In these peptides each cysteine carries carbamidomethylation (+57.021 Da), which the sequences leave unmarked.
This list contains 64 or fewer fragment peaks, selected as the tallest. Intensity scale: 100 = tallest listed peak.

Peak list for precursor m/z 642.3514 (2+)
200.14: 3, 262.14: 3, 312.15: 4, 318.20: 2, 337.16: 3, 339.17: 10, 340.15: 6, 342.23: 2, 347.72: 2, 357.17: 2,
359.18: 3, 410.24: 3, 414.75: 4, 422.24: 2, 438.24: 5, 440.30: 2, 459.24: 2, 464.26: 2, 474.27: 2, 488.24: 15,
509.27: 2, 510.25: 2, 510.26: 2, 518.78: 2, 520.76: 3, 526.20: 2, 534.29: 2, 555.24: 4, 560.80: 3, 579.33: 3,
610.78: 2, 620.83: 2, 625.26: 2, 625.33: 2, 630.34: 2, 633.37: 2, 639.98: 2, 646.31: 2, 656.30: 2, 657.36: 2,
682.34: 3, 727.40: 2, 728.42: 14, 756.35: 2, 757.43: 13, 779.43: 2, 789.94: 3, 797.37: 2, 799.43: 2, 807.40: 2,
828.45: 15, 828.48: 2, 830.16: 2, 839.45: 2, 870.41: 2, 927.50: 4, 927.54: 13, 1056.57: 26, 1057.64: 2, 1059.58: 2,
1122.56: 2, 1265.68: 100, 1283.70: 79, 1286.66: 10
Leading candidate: QVEVALRPEDK
Reliability: 0.99
Error: +0.1 ppm | Bond coverage: 6 of 10 | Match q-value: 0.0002 | Protein match: Cyclohexanone monooxygenase (CCNA_01410, A0A0H3C9A6) | Residues: 429-439 | Organism: Caulobacter vibrioides | Residues whose order the peaks leave open: Q1-V2, L6-R7, P8-E9, D10-K11
Peak identities:
200.14	a2
262.14	y2
339.17	b3-H2O
340.15	b3-NH3
357.17	b3
438.24	b4-H2O
440.30	internal-VALR
464.26	y8++
488.24	y4
509.27	b5-H2O
510.25	b5-NH3
757.43	y6
779.43	b7-NH3
828.45	y7
927.54	y8
1056.57	y9
1283.70	prec

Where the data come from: Material from Caulobacter vibrioides NA1000 was analysed. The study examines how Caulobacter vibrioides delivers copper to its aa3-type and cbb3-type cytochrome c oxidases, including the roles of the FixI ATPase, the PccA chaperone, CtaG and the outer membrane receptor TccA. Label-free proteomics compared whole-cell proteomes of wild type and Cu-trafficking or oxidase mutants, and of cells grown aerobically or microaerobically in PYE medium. The sample: strain: NA1000; material: whole cells. Proteolysis: trypsin. Instrument for these spectra: timsTOF Pro.